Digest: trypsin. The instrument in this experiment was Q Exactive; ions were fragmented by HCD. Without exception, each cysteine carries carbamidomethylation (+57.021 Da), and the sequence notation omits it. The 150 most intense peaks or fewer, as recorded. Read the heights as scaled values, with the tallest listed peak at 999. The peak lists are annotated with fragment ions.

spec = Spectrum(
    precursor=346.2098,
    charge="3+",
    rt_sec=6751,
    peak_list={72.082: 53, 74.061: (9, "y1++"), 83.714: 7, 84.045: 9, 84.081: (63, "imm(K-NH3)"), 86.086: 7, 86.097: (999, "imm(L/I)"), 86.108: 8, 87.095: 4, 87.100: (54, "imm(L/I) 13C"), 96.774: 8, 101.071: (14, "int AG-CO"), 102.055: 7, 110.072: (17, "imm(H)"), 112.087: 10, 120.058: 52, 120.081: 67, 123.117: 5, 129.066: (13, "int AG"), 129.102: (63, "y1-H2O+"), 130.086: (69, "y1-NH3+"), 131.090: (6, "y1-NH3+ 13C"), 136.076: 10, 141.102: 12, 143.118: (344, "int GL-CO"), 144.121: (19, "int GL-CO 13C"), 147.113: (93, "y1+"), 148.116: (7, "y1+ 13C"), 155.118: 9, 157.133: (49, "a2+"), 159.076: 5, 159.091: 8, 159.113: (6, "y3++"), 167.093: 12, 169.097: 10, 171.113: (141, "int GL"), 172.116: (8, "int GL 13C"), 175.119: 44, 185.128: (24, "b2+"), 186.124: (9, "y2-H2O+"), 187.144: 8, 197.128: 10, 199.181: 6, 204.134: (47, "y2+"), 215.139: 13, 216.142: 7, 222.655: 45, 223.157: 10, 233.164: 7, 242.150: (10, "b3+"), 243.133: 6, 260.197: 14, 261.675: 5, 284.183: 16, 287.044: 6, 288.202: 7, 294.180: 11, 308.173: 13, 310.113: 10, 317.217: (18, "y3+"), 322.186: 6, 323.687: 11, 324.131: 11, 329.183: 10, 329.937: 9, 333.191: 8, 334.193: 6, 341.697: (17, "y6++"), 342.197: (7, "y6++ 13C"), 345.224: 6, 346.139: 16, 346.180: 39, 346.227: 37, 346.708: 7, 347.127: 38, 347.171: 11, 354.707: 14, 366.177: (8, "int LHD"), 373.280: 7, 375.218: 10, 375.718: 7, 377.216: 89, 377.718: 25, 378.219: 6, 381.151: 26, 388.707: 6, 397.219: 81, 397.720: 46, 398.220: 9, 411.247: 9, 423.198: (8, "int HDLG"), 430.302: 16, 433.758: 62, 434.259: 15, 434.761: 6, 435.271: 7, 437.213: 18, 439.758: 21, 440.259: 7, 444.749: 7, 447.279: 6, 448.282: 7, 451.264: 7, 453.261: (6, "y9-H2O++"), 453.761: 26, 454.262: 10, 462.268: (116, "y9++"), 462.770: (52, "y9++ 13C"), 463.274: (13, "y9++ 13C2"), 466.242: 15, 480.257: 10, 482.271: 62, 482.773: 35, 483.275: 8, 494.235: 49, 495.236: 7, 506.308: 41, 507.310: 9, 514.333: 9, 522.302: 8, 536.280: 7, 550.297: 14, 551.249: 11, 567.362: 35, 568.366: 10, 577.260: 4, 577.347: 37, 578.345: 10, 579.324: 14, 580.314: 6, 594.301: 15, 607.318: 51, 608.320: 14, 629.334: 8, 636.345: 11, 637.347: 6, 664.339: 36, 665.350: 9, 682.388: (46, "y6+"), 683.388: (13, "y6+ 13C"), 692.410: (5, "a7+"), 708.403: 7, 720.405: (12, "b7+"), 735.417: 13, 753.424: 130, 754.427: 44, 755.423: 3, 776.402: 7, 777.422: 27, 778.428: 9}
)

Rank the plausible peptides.
LAGLLHDLGK (99%)

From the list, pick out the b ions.
b2, b3 and b7.